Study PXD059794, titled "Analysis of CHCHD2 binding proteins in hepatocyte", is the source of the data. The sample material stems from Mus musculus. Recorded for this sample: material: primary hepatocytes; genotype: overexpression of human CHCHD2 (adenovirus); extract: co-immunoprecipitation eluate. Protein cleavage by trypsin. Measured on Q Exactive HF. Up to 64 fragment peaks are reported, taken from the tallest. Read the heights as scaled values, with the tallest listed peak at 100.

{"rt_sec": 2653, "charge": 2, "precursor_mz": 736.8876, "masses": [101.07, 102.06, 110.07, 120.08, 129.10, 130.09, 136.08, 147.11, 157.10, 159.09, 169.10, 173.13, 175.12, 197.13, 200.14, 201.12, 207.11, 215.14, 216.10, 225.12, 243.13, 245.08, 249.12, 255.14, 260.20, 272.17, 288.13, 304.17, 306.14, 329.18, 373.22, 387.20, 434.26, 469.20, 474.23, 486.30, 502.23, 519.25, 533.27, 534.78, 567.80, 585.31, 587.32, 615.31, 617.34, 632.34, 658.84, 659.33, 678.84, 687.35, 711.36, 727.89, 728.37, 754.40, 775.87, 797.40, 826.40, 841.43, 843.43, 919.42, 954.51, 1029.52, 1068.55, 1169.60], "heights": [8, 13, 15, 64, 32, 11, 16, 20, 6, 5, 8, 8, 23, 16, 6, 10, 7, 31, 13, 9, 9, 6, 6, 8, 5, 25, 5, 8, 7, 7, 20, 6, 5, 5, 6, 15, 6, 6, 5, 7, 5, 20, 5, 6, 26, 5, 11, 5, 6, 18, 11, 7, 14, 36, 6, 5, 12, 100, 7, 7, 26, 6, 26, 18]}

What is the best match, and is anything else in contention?
VGFTNISHMLTPR
Assignment confidence: secure
Other possibilities: none close

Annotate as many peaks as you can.
110.07 (Imm-H); 120.08 (Imm-F); 129.10 (a2); 157.10 (b2); 173.13 (internal IS-CO); 175.12 (y1); 197.13 (internal LT-H2O); 201.12 (internal IS); 215.14 (internal LT); 216.10 (internal TN); 249.12 (internal FT); 255.14 (y2-NH3); 272.17 (y2); 288.13 (internal GFT-H2O); 304.17 (b3); 306.14 (internal GFT); 373.22 (y3); 387.20 (b4-H2O); 486.30 (y4); 502.23 (b5-NH3); 519.25 (b5); 534.78 (y9++); 585.31 (y10++); 615.31 (b6-NH3); 617.34 (y5); 632.34 (b6); 658.84 (y11++); 678.84 (y12-NH3++); 687.35 (y12++); 728.37 (prec-NH3++); 754.40 (y6); 841.43 (y7); 954.51 (y8); 1068.55 (y9); 1169.60 (y10)

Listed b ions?
b2, b3, b5 and b6.

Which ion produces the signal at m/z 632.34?
m/z 632.34 is identified as b6, representing the first 6 residues (VGFTNI), charge 1+.

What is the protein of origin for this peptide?
Dimethylglycine dehydrogenase, mitochondrial (Dmgdh, Q9DBT9), residues 555 to 567.